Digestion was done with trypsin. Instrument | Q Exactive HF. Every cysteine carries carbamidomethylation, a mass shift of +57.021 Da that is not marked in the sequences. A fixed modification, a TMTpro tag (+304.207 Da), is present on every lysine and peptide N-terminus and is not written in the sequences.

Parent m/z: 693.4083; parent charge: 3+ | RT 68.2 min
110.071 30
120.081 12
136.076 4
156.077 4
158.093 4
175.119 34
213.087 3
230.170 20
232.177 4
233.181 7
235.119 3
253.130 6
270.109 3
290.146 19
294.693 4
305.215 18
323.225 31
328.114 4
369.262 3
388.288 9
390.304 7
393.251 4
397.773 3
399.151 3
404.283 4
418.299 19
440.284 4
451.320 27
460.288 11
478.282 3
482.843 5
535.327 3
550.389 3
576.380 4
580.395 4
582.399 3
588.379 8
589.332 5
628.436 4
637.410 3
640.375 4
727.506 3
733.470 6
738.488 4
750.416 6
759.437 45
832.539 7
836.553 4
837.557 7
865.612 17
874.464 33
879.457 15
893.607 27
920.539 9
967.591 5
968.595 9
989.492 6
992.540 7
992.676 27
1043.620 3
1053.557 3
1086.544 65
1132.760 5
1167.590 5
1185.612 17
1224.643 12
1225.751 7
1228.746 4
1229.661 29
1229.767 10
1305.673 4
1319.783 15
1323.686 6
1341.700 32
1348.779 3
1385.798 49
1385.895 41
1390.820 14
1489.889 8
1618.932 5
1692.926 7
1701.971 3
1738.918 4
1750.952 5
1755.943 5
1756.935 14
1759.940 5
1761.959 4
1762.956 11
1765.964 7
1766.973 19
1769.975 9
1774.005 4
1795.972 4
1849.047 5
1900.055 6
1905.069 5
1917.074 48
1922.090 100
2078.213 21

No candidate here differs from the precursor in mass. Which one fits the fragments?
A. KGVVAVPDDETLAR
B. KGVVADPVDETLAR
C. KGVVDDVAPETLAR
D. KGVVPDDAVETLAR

D, which is KGVVPDDAVETLAR. Ion matches (b and y): 12 for A, 12 for B, 12 for C and 17 for D.

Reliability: 99%
Fragment assignments: 158.093: y1-NH3, 175.119: y1, 305.215: tag ion, 328.114: internal PDD, 369.262: b1++, 397.773: b2++, 399.151: internal PDDA, 460.288: y4, 589.332: y5, 759.437: y7, 865.612: a3, 874.464: y8, 893.607: b3, 989.492: y9, 992.676: b4, 1086.544: y10, 1185.612: y11, 1319.783: b7, 1323.686: y13-H2O, 1341.700: y13, 1390.820: b8, 1489.889: b9, 1618.932: b10, 1701.971: b11-H2O, 2078.213: precursor